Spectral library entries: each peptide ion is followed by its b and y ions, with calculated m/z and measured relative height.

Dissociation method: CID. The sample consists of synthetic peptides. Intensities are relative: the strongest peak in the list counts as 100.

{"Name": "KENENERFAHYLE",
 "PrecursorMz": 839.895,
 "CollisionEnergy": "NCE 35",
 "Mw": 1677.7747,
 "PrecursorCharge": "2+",
 "x": [258.145, 261.145, 372.188, 390.190, 424.208, 468.240, 501.230, 524.246, 561.267, 615.273, 628.294, 632.304, 654.304, 709.826, 711.326, 744.316, 766.368, 775.847, 779.372, 900.417, 935.473, 1047.485, 1064.516, 1118.522, 1178.559, 1255.581, 1307.601, 1418.645, 1421.644, 1531.729, 1550.687],
 "RelativeIntensity": [1, 1, 2, 1, 1, 1, 2, 1, 7, 2, 17, 4, 1, 56, 12, 6, 100, 20, 2, 3, 5, 3, 2, 11, 5, 8, 2, 1, 3, 1, 1],
 "annotation": ["b2", "y2", "b3", "y6^2", "y3", "y7^2", "b4", "b8^2", "y4", "b5", "b10^2", "y5", "y10^2", "b11^2", "y11^2", "b6", "b12^2", "y12^2", "y6", "b7", "y7", "b8", "y8", "b9", "y9", "b10", "y10", "b11", "y11", "b12", "y12"]}

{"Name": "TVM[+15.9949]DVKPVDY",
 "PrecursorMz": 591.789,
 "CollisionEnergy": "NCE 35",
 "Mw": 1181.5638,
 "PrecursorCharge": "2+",
 "x": [182.081, 201.123, 297.108, 311.166, 348.159, 394.205, 396.177, 418.213, 463.186, 491.731, 493.229, 501.252, 541.265, 562.254, 621.324, 690.349, 720.393, 787.402, 835.420, 886.470, 982.455, 1001.497, 1081.523],
 "RelativeIntensity": [13, 16, 30, 2, 7, 1, 1, 1, 14, 100, 45, 56, 9, 45, 53, 9, 12, 3, 30, 39, 82, 32, 1],
 "annotation": ["y1", "b2", "y2", "y5^2", "b3", "b7^2", "y3", "y7^2", "b4", "y8^2", "y4", "b9^2", "y9^2", "b5", "y5", "b6", "y6", "b7", "y7", "b8", "y8", "b9", "y9"]}

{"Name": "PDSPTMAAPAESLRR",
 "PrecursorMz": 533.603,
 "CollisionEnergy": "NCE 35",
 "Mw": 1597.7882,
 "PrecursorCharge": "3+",
 "x": [175.119, 213.087, 222.656, 266.172, 300.119, 331.220, 366.212, 397.172, 414.738, 444.304, 450.257, 485.775, 498.219, 551.295, 601.819, 629.260, 650.346, 660.379, 693.862, 700.297, 712.846, 731.416, 751.375, 771.334, 828.469, 868.387, 899.506, 939.424, 970.543, 1068.467],
 "RelativeIntensity": [1, 12, 1, 2, 9, 1, 1, 1, 3, 1, 5, 18, 1, 9, 17, 1, 77, 1, 100, 1, 2, 1, 42, 1, 1, 1, 1, 1, 1, 1],
 "annotation": ["y1", "b2", "y3^2", "y4^2", "b3", "y2", "y6^2", "b4", "y7^2", "y3", "y8^2", "y9^2", "b5", "y10^2", "y11^2", "b6", "y12^2", "y5", "y13^2", "b7", "b14^2", "y6", "y14^2", "b8", "y7", "b9", "y8", "b10", "y9", "b11"]}

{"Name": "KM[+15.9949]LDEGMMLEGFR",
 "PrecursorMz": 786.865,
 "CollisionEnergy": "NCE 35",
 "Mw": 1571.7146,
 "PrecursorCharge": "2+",
 "x": [276.138, 322.187, 379.209, 389.222, 411.180, 442.212, 476.700, 504.249, 508.251, 535.244, 592.757, 621.336, 626.275, 633.291, 649.299, 699.809, 722.817, 752.376, 821.353, 883.416, 940.438, 952.394, 1065.478, 1069.480, 1184.507, 1194.520, 1251.542, 1297.592, 1398.610, 1444.627],
 "RelativeIntensity": [4, 4, 38, 9, 1, 3, 4, 26, 31, 3, 2, 36, 8, 28, 4, 6, 42, 45, 8, 18, 96, 13, 10, 100, 42, 24, 4, 57, 6, 48],
 "annotation": ["b2", "y2", "y3", "b3", "b7^2", "y7^2", "b8^2", "b4", "y4", "y9^2", "y10^2", "y5", "b11^2", "b5", "y11^2", "b12^2", "y12^2", "y6", "b7", "y7", "y8", "b8", "b9", "y9", "y10", "b10", "b11", "y11", "b12", "y12"]}

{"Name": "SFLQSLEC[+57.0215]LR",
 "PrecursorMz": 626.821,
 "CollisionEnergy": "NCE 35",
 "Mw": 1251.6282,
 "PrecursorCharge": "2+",
 "x": [175.119, 235.108, 288.203, 345.684, 348.192, 389.200, 448.234, 453.229, 476.250, 509.771, 563.282, 577.276, 583.305, 676.366, 690.360, 777.392, 805.409, 905.451, 965.440, 1018.535, 1078.524, 1165.603],
 "RelativeIntensity": [1, 20, 7, 1, 24, 2, 37, 7, 22, 73, 12, 76, 5, 21, 30, 100, 13, 50, 5, 20, 16, 1],
 "annotation": ["y1", "b2", "y2", "y5^2", "b3", "y6^2", "y3", "y7^2", "b4", "y8^2", "b5", "y4", "y9^2", "b6", "y5", "y6", "b7", "y7", "b8", "y8", "b9", "y9"]}

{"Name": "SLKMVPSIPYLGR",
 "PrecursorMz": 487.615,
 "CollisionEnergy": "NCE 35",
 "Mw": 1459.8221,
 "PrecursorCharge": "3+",
 "x": [165.113, 173.116, 175.119, 201.123, 232.140, 280.167, 303.174, 329.218, 345.224, 372.210, 403.232, 428.752, 460.259, 477.278, 501.293, 508.288, 558.810, 559.327, 566.813, 605.341, 615.352, 630.860, 643.862, 656.380, 687.402, 718.425, 743.412, 805.457, 856.496],
 "RelativeIntensity": [1, 1, 1, 1, 1, 1, 100, 1, 4, 1, 1, 24, 2, 2, 1, 4, 1, 2, 1, 54, 4, 1, 1, 1, 1, 1, 7, 1, 31],
 "annotation": ["b3^2", "y3^2", "y1", "b2", "y2", "b5^2", "y5^2", "b3", "y3", "b7^2", "y7^2", "b8^2", "b4", "b9^2", "y9^2", "y4", "b10^2", "b5", "y10^2", "y5", "b11^2", "y11^2", "b12^2", "b6", "y12^2", "y6", "b7", "y7", "b8"]}

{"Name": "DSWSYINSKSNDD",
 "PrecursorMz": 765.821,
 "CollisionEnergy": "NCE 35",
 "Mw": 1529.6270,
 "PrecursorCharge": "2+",
 "x": [249.072, 333.140, 363.115, 389.146, 390.162, 450.147, 476.178, 528.236, 571.752, 578.242, 584.767, 639.241, 641.789, 664.791, 665.274, 699.302, 708.307, 752.325, 779.317, 866.368, 892.401, 953.400, 1055.464, 1081.495, 1142.496, 1168.527, 1282.570, 1328.575, 1397.597],
 "RelativeIntensity": [5, 1, 4, 8, 2, 21, 15, 1, 1, 29, 1, 20, 6, 47, 60, 99, 6, 53, 100, 18, 95, 21, 41, 28, 52, 14, 20, 2, 1],
 "annotation": ["y2", "y6^2", "y3", "b3", "y7^2", "y4", "b4", "y9^2", "y10^2", "y5", "b10^2", "b5", "b11^2", "y11^2", "y6", "b12^2", "y12^2", "b6", "y7", "b7", "y8", "b8", "y9", "b9", "y10", "b10", "b11", "y11", "b12"]}

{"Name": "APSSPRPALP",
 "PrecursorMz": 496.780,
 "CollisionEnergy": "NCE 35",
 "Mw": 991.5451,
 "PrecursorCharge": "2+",
 "x": [169.097, 229.155, 256.129, 277.176, 298.661, 300.192, 343.161, 347.188, 369.219, 382.706, 397.245, 412.735, 439.248, 461.261, 553.346, 596.315, 650.398, 693.368, 737.430, 764.405, 824.462, 877.489, 921.515],
 "RelativeIntensity": [6, 7, 5, 1, 1, 1, 11, 2, 2, 6, 19, 7, 92, 30, 2, 8, 45, 1, 12, 5, 24, 100, 1],
 "annotation": ["b2", "y2", "b3", "y5^2", "b6^2", "y3", "b4", "b7^2", "y7^2", "b8^2", "y4", "y8^2", "b9^2", "y9^2", "y5", "b6", "y6", "b7", "y7", "b8", "y8", "b9", "y9"]}

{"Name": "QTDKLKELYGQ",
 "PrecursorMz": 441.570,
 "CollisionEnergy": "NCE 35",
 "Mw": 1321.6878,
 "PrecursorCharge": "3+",
 "x": [147.076, 204.098, 230.114, 237.121, 345.140, 357.711, 367.161, 369.195, 422.232, 425.737, 473.235, 478.774, 480.245, 489.785, 586.320, 588.817, 597.822, 609.288, 714.414, 737.383, 843.457, 850.467, 956.541, 978.562],
 "RelativeIntensity": [29, 32, 2, 1, 1, 2, 20, 1, 2, 3, 1, 8, 3, 5, 5, 100, 26, 3, 1, 5, 1, 1, 1, 1],
 "annotation": ["y1", "y2", "b2", "b4^2", "b3", "b6^2", "y3", "y6^2", "b7^2", "y7^2", "b4", "b8^2", "y4", "y8^2", "b5", "b10^2", "y10^2", "y5", "b6", "y6", "b7", "y7", "b8", "y8"]}

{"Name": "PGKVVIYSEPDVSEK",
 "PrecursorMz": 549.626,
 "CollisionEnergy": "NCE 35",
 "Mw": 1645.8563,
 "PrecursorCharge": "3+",
 "x": [155.081, 182.097, 241.160, 276.155, 289.145, 297.702, 337.671, 363.187, 379.234, 382.245, 402.193, 422.750, 445.709, 462.256, 481.313, 487.271, 527.240, 535.798, 577.283, 583.782, 593.311, 594.397, 633.317, 674.336, 686.361, 746.898, 750.883, 757.461, 775.409, 803.378, 844.493, 890.410, 973.535, 1053.474, 1185.615, 1284.683],
 "RelativeIntensity": [1, 1, 1, 2, 1, 4, 26, 5, 10, 2, 1, 6, 3, 11, 6, 26, 17, 2, 5, 1, 11, 17, 1, 100, 4, 1, 3, 11, 6, 12, 3, 27, 9, 6, 1, 1],
 "annotation": ["b2", "y3^2", "b5^2", "y2", "y5^2", "b6^2", "y6^2", "y3", "b7^2", "b4", "y7^2", "b8^2", "y8^2", "y4", "b5", "b9^2", "y9^2", "b10^2", "y5", "y10^2", "b11^2", "b6", "y11^2", "y6", "b13^2", "y13^2", "b14^2", "b7", "y14^2", "y7", "b8", "y8", "b9", "y9", "b11", "b12"]}

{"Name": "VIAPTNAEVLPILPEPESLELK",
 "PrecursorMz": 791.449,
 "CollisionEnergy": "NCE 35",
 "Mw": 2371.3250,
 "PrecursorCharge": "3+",
 "x": [260.197, 284.197, 295.181, 381.250, 389.239, 408.229, 482.297, 502.324, 521.277, 577.819, 589.356, 596.340, 634.361, 667.377, 682.887, 718.398, 739.429, 796.420, 815.451, 853.485, 889.003, 895.488, 944.494, 946.025, 996.549, 1008.572, 1041.546, 1045.075, 1080.594, 1105.625, 1137.136, 1154.630, 1218.709, 1267.714, 1331.793, 1364.767, 1428.846, 1477.851, 1557.889, 1705.962],
 "RelativeIntensity": [2, 2, 1, 1, 1, 3, 1, 1, 53, 18, 2, 3, 2, 12, 42, 4, 4, 5, 20, 1, 1, 4, 4, 3, 3, 17, 100, 2, 4, 2, 1, 5, 10, 1, 13, 3, 1, 1, 1, 1],
 "annotation": ["y2", "b3", "y5^2", "b4", "y3", "y7^2", "b5", "y4", "y9^2", "y10^2", "y5", "b6", "y11^2", "b7", "y12^2", "y6", "y13^2", "b8", "y7", "y15^2", "y16^2", "b9", "y8", "y17^2", "y18^2", "b10", "y9", "y19^2", "y20^2", "b11", "y21^2", "y10", "b12", "y11", "b13", "y12", "b14", "y13", "b15", "y15"]}

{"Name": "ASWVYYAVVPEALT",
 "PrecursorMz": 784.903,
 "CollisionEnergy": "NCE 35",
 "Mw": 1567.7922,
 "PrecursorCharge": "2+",
 "x": [233.150, 304.187, 345.156, 433.229, 444.224, 530.282, 607.287, 629.350, 728.419, 770.351, 799.456, 841.388, 940.456, 962.519, 1039.525, 1125.583, 1136.578, 1224.651, 1265.620, 1336.657, 1449.741],
 "RelativeIntensity": [1, 1, 1, 1, 3, 69, 7, 100, 6, 24, 18, 8, 78, 10, 57, 6, 1, 1, 1, 6, 1],
 "annotation": ["y2", "y3", "b3", "y4", "b4", "y5", "b5", "y6", "y7", "b6", "y8", "b7", "b8", "y9", "b9", "y10", "b10", "y11", "b11", "b12", "b13"]}